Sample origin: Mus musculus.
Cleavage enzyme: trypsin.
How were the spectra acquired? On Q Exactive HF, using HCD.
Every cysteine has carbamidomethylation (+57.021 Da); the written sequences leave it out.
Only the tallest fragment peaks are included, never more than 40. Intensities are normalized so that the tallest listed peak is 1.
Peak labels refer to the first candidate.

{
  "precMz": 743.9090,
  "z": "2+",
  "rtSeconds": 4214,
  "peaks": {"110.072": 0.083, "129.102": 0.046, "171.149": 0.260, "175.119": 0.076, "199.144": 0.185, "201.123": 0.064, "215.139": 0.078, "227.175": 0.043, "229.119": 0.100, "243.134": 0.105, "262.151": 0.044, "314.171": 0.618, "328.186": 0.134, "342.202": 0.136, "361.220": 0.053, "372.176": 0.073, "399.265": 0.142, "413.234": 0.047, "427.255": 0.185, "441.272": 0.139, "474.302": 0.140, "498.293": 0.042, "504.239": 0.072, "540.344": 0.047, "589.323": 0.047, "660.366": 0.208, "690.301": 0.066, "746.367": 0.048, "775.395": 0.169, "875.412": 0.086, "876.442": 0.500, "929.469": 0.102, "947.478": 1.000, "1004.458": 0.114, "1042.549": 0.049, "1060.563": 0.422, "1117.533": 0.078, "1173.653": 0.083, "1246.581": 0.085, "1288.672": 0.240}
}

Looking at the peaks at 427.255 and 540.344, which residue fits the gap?
Gap: 113.089 | Match: leucine or isoleucine (L/I) | Residue mass: 113.084

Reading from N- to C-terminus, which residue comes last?
R, that is, arginine.

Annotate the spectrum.
947.478: y9
314.171: b3
876.442: y8
1060.563: y10
171.149: a2
1288.672: y12
660.366: y6
427.255: b4
199.144: b2
775.395: y7
474.302: y4
441.272: VDLL internal
342.202: DLL internal
328.186: VDL internal
929.469: y9-H2O
229.119: DL internal
1173.653: y11
175.119: y1
201.123: DL-CO internal
361.220: y3
1042.549: y10-H2O
540.344: b5
262.151: y2
227.175: LL internal

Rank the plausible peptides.
VVDLLATDADIVSR
Certainty: secure, 99%
Runners-up: none in contention
Likely also present: IEELEEEIEAER (2+, m/z 744.86): b2 243.134, b3 372.176, y4 504.239, y6 746.367, y7 875.412, y8 1004.458, y9 1117.533, y10 1246.581